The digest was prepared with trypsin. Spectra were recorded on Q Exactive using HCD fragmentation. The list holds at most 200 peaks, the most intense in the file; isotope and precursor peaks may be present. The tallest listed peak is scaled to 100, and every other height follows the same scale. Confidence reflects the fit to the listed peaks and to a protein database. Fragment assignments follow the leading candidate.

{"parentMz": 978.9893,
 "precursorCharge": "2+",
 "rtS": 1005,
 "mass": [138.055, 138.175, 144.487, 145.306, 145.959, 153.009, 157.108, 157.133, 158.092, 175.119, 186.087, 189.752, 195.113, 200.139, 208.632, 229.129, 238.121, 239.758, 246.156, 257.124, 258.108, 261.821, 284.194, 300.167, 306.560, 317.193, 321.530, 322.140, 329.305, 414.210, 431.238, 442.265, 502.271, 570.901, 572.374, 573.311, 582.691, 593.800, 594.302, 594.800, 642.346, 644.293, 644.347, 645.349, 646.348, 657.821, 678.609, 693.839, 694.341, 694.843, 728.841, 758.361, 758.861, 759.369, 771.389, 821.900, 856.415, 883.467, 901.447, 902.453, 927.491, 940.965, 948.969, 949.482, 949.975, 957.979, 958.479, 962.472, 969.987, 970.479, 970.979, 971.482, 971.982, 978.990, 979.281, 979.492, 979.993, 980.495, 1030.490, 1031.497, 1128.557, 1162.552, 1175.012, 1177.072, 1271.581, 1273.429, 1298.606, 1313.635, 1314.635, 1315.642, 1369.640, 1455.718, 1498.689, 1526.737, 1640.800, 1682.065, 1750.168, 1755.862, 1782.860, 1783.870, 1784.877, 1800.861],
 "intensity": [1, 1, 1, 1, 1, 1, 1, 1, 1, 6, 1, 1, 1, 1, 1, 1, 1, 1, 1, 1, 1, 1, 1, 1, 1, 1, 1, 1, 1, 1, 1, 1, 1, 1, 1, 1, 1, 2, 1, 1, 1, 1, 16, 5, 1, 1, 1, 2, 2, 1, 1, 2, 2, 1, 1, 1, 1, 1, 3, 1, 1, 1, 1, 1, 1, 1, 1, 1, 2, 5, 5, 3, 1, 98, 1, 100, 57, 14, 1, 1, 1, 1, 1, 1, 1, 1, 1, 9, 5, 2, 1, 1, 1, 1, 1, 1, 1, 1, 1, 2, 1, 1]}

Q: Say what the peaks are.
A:
y1-H2O: 157.11
a2: 157.13
y1-NH3: 158.09
y1: 175.12
int(AN): 186.09
int(AK): 200.14
y2-NH3: 229.13
y2: 246.16
int(AAN): 257.12
int(AAD): 258.11
y3-NH3: 300.17
y3: 317.19
y4-NH3: 414.21
y4: 431.24
b4: 442.27
y5: 502.27
y6: 573.31
y12++: 593.80
y12++ M+1: 594.30
y12++ M+2: 594.80
b6: 642.35
y7: 644.35
y7 M+1: 645.35
y7 M+2: 646.35
y14++: 693.84
y14++ M+1: 694.34
y14++ M+2: 694.84
y15++: 758.36
y15++ M+1: 758.86
y15++ M+2: 759.37
b7: 771.39
b17++: 856.42
y10: 901.45
y10 M+1: 902.45
b8: 927.49
p-H2O++: 969.99
p-NH3++: 970.48
p-NH3++ M+1: 970.98
p-NH3++ M+2: 971.48
p-NH3++ M+3: 971.98
p++: 978.99
p++ M+1: 979.49
p++ M+2: 979.99
p++ M+3: 980.50
y11: 1030.49
y11 M+1: 1031.50
y13-NH3: 1298.61
b12: 1313.64
b12 M+1: 1314.64
b12 M+2: 1315.64
y14-NH3: 1369.64
b14: 1455.72
y15-NH3: 1498.69
b15: 1526.74
b16: 1640.80
b18: 1782.86
b18 M+1: 1783.87
b18 M+2: 1784.88

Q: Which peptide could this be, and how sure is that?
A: LAKEEAEREAADAAANAAR
Assignment confidence: 99%
Other candidates: none found

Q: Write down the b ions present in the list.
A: b4, b6, b7, b8, b12, b14, b15, b16, b17 and b18.

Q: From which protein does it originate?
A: Gamma-DL-glutamyl hydrolase (pgdS, C7G5B1), residues 243 to 261.